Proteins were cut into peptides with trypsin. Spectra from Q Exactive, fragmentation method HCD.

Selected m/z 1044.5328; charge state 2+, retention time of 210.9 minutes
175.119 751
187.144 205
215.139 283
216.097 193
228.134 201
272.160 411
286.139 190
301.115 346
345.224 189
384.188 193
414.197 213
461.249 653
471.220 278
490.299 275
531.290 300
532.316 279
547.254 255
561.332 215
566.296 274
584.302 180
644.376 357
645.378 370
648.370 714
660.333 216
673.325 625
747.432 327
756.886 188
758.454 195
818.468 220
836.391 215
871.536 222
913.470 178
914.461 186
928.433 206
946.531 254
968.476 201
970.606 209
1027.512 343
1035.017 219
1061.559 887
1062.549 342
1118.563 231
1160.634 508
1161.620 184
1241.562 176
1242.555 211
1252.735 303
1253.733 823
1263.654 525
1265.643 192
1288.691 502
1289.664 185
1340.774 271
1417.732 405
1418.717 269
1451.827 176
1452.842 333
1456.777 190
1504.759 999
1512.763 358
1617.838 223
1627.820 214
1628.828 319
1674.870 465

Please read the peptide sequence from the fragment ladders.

The precursor m/z of 1044.5328 at charge 2+ translates to a neutral mass of 2087.051 Da.

y ions: C-terminus first, starting mass water plus a proton (19.018):
y1 175.119: +156.101 = R
y ion 490.299: +315.180 = a stretch that the mass alone does not identify
y ion 561.332: +71.033 = A
y ion 648.370: +87.038 = S
y ion 747.432: +99.062 = V
y ion 818.468: +71.036 = A
y ion 946.531: +128.063 = Q
y ion 1061.559: +115.028 = D
y ion 1160.634: +99.075 = V
y ion 1288.691: +128.057 = Q
y ion 1417.732: +129.041 = E
y ion 1504.759: +87.027 = S
y ion 1617.838: +113.079 = L/I
y ion 1674.870: +57.032 = G
Last y -> MH+ (whole peptide): 413.19 = a stretch that the mass alone does not identify

From the N-terminus, the b series, with one proton (1.007) as its origin:
b ion 301.115: +300.108 = a gap that may be H + Y, or N + W (this step gives no order)
b ion 414.197: +113.082 = L/I
b ion 471.220: +57.023 = G
b ion 584.302: +113.082 = L/I
b ion 928.433: +344.131 = a stretch that the mass alone does not identify
b ion 1027.512: +99.079 = V

So far the sequence reads (300.108 Da)LGLSEQVDQAVSA(315.180 Da)R, with masses in place of the unread parts. Mass does not tell L from I, so L stands for either.

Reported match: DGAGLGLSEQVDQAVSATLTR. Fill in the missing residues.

The gap of 300.108 is DGAG, calculated 300.107.
The gap of 315.180 is TLT, calculated 315.179.
The peptide's calculated mass is 2087.049 Da.

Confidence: secure, 99%
Explained peaks:
* 175.119 = y1
* 187.144 = internal TL-CO
* 215.139 = internal TL
* 216.097 = a3
* 228.134 = internal QV
* 301.115 = b4
* 414.197 = b5
* 471.220 = b6
* 490.299 = y4
* 531.290 = y10++
* 561.332 = y5
* 566.296 = b7-H2O
* 584.302 = b7
* 648.370 = y6
* 747.432 = y7
* 818.468 = y8
* 914.461 = y18-NH3++
* 928.433 = b10
* 946.531 = y9
* 1027.512 = b11
* 1061.559 = y10
* 1160.634 = y11
* 1288.691 = y12
* 1417.732 = y13
* 1504.759 = y14
* 1617.838 = y15
* 1674.870 = y16